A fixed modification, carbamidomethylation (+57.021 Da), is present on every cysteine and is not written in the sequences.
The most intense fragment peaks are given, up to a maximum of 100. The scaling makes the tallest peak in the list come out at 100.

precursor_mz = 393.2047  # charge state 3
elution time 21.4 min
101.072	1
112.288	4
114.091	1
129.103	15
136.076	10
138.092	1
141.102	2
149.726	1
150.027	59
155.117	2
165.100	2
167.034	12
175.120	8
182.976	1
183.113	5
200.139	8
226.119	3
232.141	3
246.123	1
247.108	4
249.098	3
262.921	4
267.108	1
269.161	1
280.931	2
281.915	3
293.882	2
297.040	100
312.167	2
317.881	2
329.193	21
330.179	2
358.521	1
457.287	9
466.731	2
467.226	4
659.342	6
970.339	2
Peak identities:
ion	m/z
Imm-Q	101.07
Imm-Y	136.08
y3^2+	165.10
y1	175.12
a2	200.14
y2	232.14
y3-NH3	312.17
y3	329.19
y6^2+	330.18
y4	457.29
y8-H2O^2+	466.73
y8-NH3^2+	467.23
y6	659.34
Top hit: NLQYSDKPGR
Estimated confidence: 99%
PTMs: none | Chemical formula: C50H80N16O17 | Share of listed intensity explained: 25% | Bond coverage: 5 of 9 | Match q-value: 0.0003

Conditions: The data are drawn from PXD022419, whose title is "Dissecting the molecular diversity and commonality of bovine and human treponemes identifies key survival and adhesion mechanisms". The sample: organism: Treponema pedis; material: cell pellet. Proteolysis: trypsin. The spectra were recorded on Q Exactive.